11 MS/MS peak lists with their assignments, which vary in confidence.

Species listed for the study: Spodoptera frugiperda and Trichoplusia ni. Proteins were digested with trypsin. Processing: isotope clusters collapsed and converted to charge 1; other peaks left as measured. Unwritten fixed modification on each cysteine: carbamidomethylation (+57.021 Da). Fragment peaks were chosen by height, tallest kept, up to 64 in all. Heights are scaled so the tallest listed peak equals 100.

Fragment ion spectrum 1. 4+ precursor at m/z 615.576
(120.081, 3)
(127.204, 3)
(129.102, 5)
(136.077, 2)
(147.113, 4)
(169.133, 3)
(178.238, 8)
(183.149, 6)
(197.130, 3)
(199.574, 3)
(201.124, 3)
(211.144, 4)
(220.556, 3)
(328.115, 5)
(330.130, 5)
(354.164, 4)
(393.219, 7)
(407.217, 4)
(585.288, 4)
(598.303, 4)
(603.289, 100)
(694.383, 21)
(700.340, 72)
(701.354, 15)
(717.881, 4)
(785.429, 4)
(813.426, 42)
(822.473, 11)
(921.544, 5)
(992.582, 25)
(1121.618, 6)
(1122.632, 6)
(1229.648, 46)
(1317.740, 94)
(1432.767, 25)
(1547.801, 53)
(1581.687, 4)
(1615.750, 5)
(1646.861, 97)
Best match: YRAPDPIVDDPVEAVKPYTSVK
Assignment confidence: near certain, 99%
Close rivals: nothing close
Theoretical neutral mass: 2458.2744 Da
Matched intensity: 84%
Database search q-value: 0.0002
Species: Trichoplusia ni
Residues whose order the peaks leave open: Y1-D5, P11-V12, P17-V21
Fragment ions:
* 129.102 = y1-H2O
* 136.077 = imm. Y
* 147.113 = y1
* 169.133 = int PV-CO
* 183.149 = int PI-CO
* 197.130 = int PV
* 211.144 = int PI
* 328.115 = int DDP
* 330.130 = int VDD
* 407.217 = b7²⁺
* 585.288 = b5-H2O
* 603.289 = b5
* 694.383 = y6
* 700.340 = b6
* 785.429 = a7
* 813.426 = b7
* 822.473 = y7
* 921.544 = y8
* 992.582 = y9
* 1121.618 = y10
* 1317.740 = y12
* 1432.767 = y13
* 1547.801 = y14
* 1646.861 = y15

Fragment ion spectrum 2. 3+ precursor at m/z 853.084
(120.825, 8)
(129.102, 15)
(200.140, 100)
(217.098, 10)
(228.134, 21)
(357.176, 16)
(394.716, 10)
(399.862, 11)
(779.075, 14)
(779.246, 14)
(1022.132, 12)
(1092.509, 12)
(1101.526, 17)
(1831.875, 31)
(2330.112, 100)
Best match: NIEQQLEQARDQLEEEEEAKK
Assignment confidence: toss-up, 60%
Close rivals: nothing close
Fragment ions:
* 129.102 = y1-H2O
* 200.140 = a2
* 228.134 = b2
* 357.176 = b3
* 1092.509 = y18-NH3²⁺
* 1831.875 = y15
* 2330.112 = y19

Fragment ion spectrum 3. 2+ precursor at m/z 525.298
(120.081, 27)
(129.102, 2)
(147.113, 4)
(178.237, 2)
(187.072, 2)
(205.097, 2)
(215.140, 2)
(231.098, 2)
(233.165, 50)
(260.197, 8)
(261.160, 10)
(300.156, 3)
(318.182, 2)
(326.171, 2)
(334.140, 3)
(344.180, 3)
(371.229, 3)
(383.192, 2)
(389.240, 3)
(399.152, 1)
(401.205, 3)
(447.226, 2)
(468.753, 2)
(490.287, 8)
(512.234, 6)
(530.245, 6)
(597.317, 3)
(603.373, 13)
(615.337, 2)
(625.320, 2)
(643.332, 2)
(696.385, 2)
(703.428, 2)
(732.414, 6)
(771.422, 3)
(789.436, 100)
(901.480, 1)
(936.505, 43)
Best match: LFGELTELK
Assignment confidence: near certain, 99%
Close rivals: nothing close
Theoretical neutral mass: 1048.5805 Da
Matched intensity: 91%
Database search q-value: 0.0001
Residues whose order the peaks leave open: none
Fragment ions:
* 120.081 = imm. F
* 129.102 = y1-H2O
* 147.113 = y1
* 187.072 = int GE
* 205.097 = int FG
* 215.140 = int LT
* 231.098 = int TE
* 233.165 = a2
* 260.197 = y2
* 261.160 = b2
* 300.156 = int GEL
* 318.182 = b3
* 326.171 = int ELT-H2O
* 334.140 = int FGE
* 344.180 = int ELT
* 371.229 = y3-H2O
* 389.240 = y3
* 401.205 = int GELT
* 447.226 = b4
* 468.753 = y8²⁺
* 490.287 = y4
* 603.373 = y5
* 732.414 = y6
* 771.422 = y7-H2O
* 789.436 = y7
* 936.505 = y8

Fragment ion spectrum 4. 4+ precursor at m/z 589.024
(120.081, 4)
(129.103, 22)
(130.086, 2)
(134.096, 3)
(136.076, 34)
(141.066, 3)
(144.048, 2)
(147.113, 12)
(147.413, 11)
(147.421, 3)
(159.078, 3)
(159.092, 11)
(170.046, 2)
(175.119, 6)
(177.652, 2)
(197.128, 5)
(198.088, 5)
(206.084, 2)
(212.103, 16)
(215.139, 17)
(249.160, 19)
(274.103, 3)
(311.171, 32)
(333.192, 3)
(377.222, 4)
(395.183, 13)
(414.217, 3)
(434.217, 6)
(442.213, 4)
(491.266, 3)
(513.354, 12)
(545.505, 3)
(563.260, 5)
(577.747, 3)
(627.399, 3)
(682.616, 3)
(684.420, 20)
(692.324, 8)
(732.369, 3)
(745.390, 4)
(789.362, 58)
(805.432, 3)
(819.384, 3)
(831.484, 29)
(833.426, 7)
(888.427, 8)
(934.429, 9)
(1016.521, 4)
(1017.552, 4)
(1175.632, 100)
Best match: YLEESSHYNDVKVPEEMQR
Assignment confidence: very likely, 90%
Close rivals: nothing close
Theoretical neutral mass: 2352.0692 Da
Matched intensity: 28%
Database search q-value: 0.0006
Residues whose order the peaks leave open: Y1-V11, P14-E15, M17-Q18
Fragment ions:
* 136.076 = imm. Y
* 175.119 = y1
* 249.160 = a2
* 395.183 = y6²⁺
* 434.217 = y3
* 563.260 = y4
* 789.362 = y6
* 888.427 = y7
* 1016.521 = y8

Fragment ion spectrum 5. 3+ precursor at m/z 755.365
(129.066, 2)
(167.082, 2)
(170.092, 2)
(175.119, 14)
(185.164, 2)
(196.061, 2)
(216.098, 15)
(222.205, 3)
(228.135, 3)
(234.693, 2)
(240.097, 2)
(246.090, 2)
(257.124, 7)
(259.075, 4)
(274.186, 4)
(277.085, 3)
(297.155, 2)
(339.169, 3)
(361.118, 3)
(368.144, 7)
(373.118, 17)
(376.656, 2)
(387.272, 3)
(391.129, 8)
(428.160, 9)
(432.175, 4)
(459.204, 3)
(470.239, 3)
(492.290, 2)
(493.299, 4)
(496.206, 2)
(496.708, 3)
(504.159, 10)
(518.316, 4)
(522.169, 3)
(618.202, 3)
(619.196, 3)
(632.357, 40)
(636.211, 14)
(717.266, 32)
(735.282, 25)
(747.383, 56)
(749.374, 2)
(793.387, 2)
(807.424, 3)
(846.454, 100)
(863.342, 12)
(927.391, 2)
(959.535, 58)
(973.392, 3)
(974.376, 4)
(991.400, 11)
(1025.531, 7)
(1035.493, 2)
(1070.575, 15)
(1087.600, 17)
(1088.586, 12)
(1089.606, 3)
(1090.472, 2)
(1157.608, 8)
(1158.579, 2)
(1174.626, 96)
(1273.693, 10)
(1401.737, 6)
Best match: EM[+15.9949]NMNVQQVSQLVDNMLVR
Assignment confidence: near certain, 99%
Close rivals: nothing close
Theoretical neutral mass: 2263.0759 Da
Matched intensity: 86%
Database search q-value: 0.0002
Species: Trichoplusia ni
Residues whose order the peaks leave open: E1-M2
Fragment ions:
* 175.119 = y1
* 216.098 = int SQ
* 228.135 = int VQ
* 246.090 = int NM
* 257.124 = int QQ
* 259.075 = b2-H2O
* 274.186 = y2
* 277.085 = b2
* 361.118 = int DNM
* 373.118 = b3-H2O
* 387.272 = y3
* 391.129 = b3
* 459.204 = int NMNV
* 470.239 = int NVQQ
* 504.159 = b4-H2O
* 518.316 = y4
* 522.169 = b4
* 618.202 = b5-H2O
* 632.357 = y5
* 636.211 = b5
* 717.266 = b6-H2O
* 735.282 = b6
* 747.383 = y6
* 846.454 = y7
* 863.342 = b7
* 959.535 = y8
* 973.392 = b8-H2O
* 974.376 = b8-NH3
* 991.400 = b8
* 1070.575 = y9-NH3
* 1087.600 = y9
* 1090.472 = b9
* 1157.608 = y10-NH3
* 1174.626 = y10
* 1273.693 = y11

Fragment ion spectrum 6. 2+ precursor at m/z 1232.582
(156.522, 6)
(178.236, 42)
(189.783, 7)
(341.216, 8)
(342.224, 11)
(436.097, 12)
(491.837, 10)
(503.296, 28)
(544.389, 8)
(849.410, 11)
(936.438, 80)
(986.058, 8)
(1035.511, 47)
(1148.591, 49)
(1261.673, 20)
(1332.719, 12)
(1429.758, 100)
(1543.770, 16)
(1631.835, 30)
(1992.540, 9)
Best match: VLCCDWSNPALLVSGSSDNTLR
Assignment confidence: very likely, 90%
Close rivals: nothing close
Theoretical neutral mass: 2463.1522 Da
Matched intensity: 70%
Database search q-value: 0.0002
Species: Trichoplusia ni
Residues whose order the peaks leave open: V1-N8, G15-D18, N19-R22
Fragment ions:
* 436.097 = int CCD
* 503.296 = y4
* 849.410 = y8
* 936.438 = y9
* 1035.511 = y10
* 1148.591 = y11
* 1261.673 = y12
* 1332.719 = y13
* 1429.758 = y14

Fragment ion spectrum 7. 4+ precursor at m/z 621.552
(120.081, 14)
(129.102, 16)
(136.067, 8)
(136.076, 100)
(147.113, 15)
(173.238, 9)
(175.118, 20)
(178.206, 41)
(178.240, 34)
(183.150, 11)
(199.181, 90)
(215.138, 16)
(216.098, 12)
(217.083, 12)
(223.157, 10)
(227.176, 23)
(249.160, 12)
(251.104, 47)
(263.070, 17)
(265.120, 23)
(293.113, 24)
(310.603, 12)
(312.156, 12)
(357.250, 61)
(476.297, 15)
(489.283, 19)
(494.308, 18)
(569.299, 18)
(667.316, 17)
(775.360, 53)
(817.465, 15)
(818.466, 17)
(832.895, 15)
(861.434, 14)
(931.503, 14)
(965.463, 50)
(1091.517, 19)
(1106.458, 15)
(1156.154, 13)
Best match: LLYESGGTLSELECANHDHPLK
Assignment confidence: very likely, 90%
Close rivals: nothing close
Theoretical neutral mass: 2482.1798 Da
Matched intensity: 54%
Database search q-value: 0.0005
Residues whose order the peaks leave open: Y3-L9, S10-E11, L12-E13, C14-D18, P20-L21
Fragment ions:
* 129.102 = y1-H2O
* 136.076 = imm. Y
* 147.113 = y1
* 199.181 = a2
* 215.138 = int TL
* 216.098 = int GGT
* 217.083 = int ES
* 227.176 = b2
* 265.120 = int YE-CO
* 293.113 = int YE
* 357.250 = y3
* 476.297 = y4-H2O
* 494.308 = y4
* 667.316 = y11²⁺
* 775.360 = y13²⁺
* 1091.517 = y9

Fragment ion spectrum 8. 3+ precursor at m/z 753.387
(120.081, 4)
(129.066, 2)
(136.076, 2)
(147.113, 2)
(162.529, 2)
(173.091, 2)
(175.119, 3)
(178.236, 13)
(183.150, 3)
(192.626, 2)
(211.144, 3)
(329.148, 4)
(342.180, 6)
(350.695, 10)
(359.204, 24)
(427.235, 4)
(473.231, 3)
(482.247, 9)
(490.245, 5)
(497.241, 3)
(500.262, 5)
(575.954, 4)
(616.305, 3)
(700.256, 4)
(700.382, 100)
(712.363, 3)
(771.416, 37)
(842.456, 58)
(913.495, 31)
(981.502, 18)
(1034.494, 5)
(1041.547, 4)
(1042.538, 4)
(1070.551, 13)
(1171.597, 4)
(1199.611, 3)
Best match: QALNSLTSTTAEQAAAPLMPSR
Assignment confidence: very likely, 90%
Close rivals: nothing close
Theoretical neutral mass: 2257.1372 Da
Matched intensity: 77%
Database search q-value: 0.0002
Species: Spodoptera frugiperda
Residues whose order the peaks leave open: Q1-N4, S5-E12, P17-L18, P20-S21
Fragment ions:
* 173.091 = int TA
* 175.119 = y1
* 183.150 = int PL-CO
* 211.144 = int PL
* 329.148 = int AEQ
* 342.180 = y3-NH3
* 350.695 = y6²⁺
* 359.204 = y3
* 427.235 = b4
* 490.245 = y4
* 497.241 = b5-NH3
* 700.382 = y6
* 771.416 = y7
* 842.456 = y8
* 913.495 = y9
* 1041.547 = y10
* 1070.551 = b11-H2O

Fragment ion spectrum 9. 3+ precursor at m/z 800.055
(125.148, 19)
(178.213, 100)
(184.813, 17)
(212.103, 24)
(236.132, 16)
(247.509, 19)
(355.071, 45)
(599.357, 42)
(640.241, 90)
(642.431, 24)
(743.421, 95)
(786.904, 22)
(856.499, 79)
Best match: [-17.0265]-QDMPNAMTAAELTNALNLNNLR
Assignment confidence: toss-up, 60%
Close rivals: nothing close
Fragment ions:
* 212.103 = int PN
* 640.241 = b6
* 743.421 = y6
* 856.499 = y7

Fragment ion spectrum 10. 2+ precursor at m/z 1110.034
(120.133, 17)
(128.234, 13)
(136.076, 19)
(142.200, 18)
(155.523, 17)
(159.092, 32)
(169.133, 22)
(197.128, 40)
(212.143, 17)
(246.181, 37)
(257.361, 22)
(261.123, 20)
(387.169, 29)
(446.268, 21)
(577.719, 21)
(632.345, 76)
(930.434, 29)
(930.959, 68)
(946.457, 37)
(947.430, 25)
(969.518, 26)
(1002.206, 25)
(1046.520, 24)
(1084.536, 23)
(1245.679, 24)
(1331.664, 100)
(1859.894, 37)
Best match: VPYPSDTQSAQVDAQWAEVK
Assignment confidence: very likely, 90%
Close rivals: nothing close
Theoretical neutral mass: 2218.0542 Da
Matched intensity: 59%
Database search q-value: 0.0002
Species: Trichoplusia ni
Residues whose order the peaks leave open: V1-P2, P4-Q8, S9-V12, D13-Q15, A17-E18, V19-K20
Fragment ions:
* 136.076 = imm. Y
* 159.092 = imm. W
* 169.133 = a2
* 197.128 = b2
* 246.181 = y2
* 261.123 = int PY
* 387.169 = int WAE
* 446.268 = y4
* 632.345 = y5
* 930.434 = y17²⁺
* 946.457 = y8
* 1331.664 = y12
* 1859.894 = y17

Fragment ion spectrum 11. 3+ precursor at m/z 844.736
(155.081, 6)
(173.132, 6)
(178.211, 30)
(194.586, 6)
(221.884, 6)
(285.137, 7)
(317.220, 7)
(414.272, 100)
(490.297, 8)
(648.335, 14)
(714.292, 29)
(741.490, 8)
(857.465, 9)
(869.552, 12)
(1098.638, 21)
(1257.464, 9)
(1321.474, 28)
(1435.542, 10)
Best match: HFGEGGEEM[+15.9949]SDEITQQTLLPGIK
Assignment confidence: very likely, 90%
Close rivals: nothing close
Theoretical neutral mass: 2531.1850 Da
Matched intensity: 62%
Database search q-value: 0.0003
Residues whose order the peaks leave open: H1-F2, G3-E7, E8-E12, I13-Q15, T17-L19, G21-K23
Fragment ions:
* 155.081 = int PG
* 285.137 = b2
* 317.220 = y3
* 414.272 = y4
* 714.292 = b7
* 741.490 = y7
* 869.552 = y8
* 1321.474 = b12